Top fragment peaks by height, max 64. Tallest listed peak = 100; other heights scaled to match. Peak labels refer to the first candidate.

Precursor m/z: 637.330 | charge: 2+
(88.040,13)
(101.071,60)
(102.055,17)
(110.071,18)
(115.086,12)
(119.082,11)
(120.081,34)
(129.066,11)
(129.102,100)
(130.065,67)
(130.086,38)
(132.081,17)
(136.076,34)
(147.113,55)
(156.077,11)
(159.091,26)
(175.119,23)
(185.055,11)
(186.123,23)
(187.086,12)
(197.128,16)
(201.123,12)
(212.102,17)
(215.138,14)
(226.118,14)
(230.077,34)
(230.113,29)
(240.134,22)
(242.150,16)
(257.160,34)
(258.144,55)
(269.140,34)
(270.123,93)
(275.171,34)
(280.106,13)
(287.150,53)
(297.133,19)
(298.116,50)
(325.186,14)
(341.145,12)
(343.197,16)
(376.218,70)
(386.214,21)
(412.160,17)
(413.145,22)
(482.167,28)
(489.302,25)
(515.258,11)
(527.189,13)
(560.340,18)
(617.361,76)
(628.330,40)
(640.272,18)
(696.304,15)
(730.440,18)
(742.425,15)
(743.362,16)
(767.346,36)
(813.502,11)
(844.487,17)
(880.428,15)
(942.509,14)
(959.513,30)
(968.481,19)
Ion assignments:
147.113	y1 +K
275.171	y2 +Q
376.218	y3 +T
489.302	y4 +L
560.340	y5 +A
617.361	y6 +G
730.440	y7 +L
844.487	y8 +N
959.513	y9 +D
129.102	y1-H2O
130.086	y1-NH3
257.160	y2-H2O
258.144	y2-NH3
297.133	b2-H2O
298.116	b2-NH3
412.160	b3-H2O
413.145	b3-NH3
527.189	b4-NH3
640.272	b5-NH3
696.304	b6-H2O
767.346	b7-H2O
880.428	b8-H2O
101.071	a1
287.150	a2
628.330	prec-H2O^2
129.066	GA internal
197.128	LT-H2O internal
212.102	TQ-H2O internal
215.138	LT internal
230.077	DN internal
230.113	TQ internal
242.150	LGA internal
325.186	LTQ-H2O internal
343.197	LTQ internal
88.040	imm D
159.091	imm W
Likeliest peptide: QWDNLGALTQK
Confidence in the match: 0.99
Other contenders: -
Modifications: none | Chemical formula: C56H88N16O18 | Theoretical neutral mass: 1272.6463 Da | Share of listed intensity explained: 64% | Observed mass: 1272.645 Da

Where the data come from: Sample from Homo sapiens. Fragment ions were generated by HCD.